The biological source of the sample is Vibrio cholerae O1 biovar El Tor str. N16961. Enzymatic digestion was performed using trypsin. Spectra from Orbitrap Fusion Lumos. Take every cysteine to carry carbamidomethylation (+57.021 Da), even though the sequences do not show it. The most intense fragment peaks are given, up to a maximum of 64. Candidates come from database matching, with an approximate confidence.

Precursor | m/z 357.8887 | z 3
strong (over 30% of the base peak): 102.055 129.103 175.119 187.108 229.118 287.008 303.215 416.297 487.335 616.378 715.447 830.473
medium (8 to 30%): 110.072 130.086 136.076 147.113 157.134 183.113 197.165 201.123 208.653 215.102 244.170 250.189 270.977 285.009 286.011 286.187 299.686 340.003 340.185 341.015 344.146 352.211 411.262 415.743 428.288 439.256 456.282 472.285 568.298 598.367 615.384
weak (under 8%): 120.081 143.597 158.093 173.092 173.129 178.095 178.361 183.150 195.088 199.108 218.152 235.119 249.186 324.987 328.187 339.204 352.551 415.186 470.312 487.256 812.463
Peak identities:
| m/z | ion |
|---|---|
| 102.06 | imm. E |
| 143.60 | y_2-17^2+ |
| 158.09 | y_1-17 |
| 175.12 | y_1 |
| 187.11 | internal-DV-28 |
| 201.12 | internal-LD-28 |
| 208.65 | y_3^2+ |
| 215.10 | internal-DV |
| 229.12 | internal-LD |
| 244.17 | y_4^2+ |
| 286.19 | y_2-17 |
| 299.69 | y_5-18^2+ |
| 303.22 | y_2 |
| 328.19 | internal-LDV |
| 339.20 | b_3-18 |
| 340.19 | b_3-17 |
| 344.15 | internal-DVE |
| 352.21 | precursor-17^3+ |
| 415.74 | y_7^2+ |
| 416.30 | y_3 |
| 428.29 | a_4 |
| 439.26 | b_4-17 |
| 456.28 | b_4 |
| 470.31 | y_4-17 |
| 472.29 | y_8^2+ |
| 487.34 | y_4 |
| 568.30 | b_5-17 |
| 598.37 | y_5-18 |
| 616.38 | y_5 |
| 715.45 | y_6 |
| 812.46 | y_7-18 |
| 830.47 | y_7 |
Proposed peptides:
1. KLDVEALKR: 99%
Formula: C47H86N14O14; Calculated mass: 1070.6448 Da; Mass error: -0.5 ppm; Backbone bonds with an ion: 8 of 8; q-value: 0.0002; From protein: Catalase-peroxidase (katG, Q9KRS6); Organism: Vibrio cholerae; Neutral mass: 1070.644 Da